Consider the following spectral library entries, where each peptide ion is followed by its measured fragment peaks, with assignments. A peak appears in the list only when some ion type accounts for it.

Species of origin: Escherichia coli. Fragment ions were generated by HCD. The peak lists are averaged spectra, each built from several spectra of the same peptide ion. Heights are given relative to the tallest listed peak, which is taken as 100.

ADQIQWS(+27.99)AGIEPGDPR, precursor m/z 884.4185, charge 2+
(129.066,5%) = int. AG
(158.093,2%) = y1-NH3
(159.091,4%) = imm W
(175.119,19%) = y1
(187.072,4%) = b2
(213.089,2%) = int. DP
(254.165,1%) = y2-H2O
(255.146,4%) = y2-NH3
(272.172,100%) = y2
(315.130,17%) = b3
(428.217,5%) = b4
(541.276,9%) = y5
(670.317,3%) = y6
(783.399,2%) = y7
(840.420,3%) = y8
(911.461,2%) = y9
(1026.480,4%) = y10
(1212.570,3%) = y11
(1213.557,2%) = y11 iso1
(1340.616,3%) = y12
Posterior probability: 0.99

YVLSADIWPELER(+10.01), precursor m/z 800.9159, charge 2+
(102.055,6%) = imm E
(131.081,3%) = int. SA-CO
(136.075,100%) = imm Y
(141.066,4%) = int. SA-H2O
(159.076,7%) = int. SA
(159.091,14%) = imm W
(173.128,8%) = int. LS-CO
(183.112,10%) = int. LS-H2O
(185.127,33%) = y1
(185.164,5%) = int. VL-CO
(187.071,3%) = int. AD
(199.107,5%) = int. PE-CO
(201.123,17%) = int. LS
(209.092,4%) = int. PE-H2O
(213.159,6%) = int. VL
(227.102,13%) = int. PE
(229.118,5%) = int. DI
(235.143,73%) = a2
(263.138,29%) = b2
(274.103,14%) = int. SAD
(300.154,3%) = int. ADI
(314.169,3%) = y2
(340.186,7%) = int. PEL
(427.253,12%) = y3
(445.243,3%) = b4-H2O
(469.227,5%) = int. PELE
(653.347,36%) = y5
(839.426,24%) = y6
(952.510,24%) = y7
(1067.536,11%) = y8
(1138.574,7%) = y9
(1225.605,13%) = y10
(1338.688,9%) = y11
Posterior probability: 0.99

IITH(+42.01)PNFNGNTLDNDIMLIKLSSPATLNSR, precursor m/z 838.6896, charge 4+
(110.072,21%) = imm H
(120.081,33%) = imm F
(175.120,60%) = y1
(379.711,31%) = y7++
(489.277,19%) = y4
(507.288,19%) = b4
(587.332,27%) = y11++
(590.321,29%) = y5
(617.302,37%) = b11-H2O++
(626.309,37%) = b11++
(643.363,23%) = y6-H2O
(758.416,72%) = y7
(765.932,29%) = y14++
(822.486,18%) = y15++
(822.978,25%) = y15++ iso1
(845.436,35%) = y8
(879.979,17%) = y16++
(902.427,15%) = b16-H2O++
(932.481,95%) = y9
(937.001,31%) = y17++
(979.499,21%) = b8
(986.014,16%) = y18-NH3++
(994.528,100%) = y18++
(1028.512,17%) = y10-NH3
(1036.515,26%) = b9
(1045.569,63%) = y10
(1051.069,24%) = y19++
(1051.553,40%) = y19++ iso1
(1101.602,15%) = y20++
(1122.573,15%) = a10
(1150.551,34%) = b10
(1173.660,51%) = y11
(1251.602,22%) = b11
Posterior probability: 0.99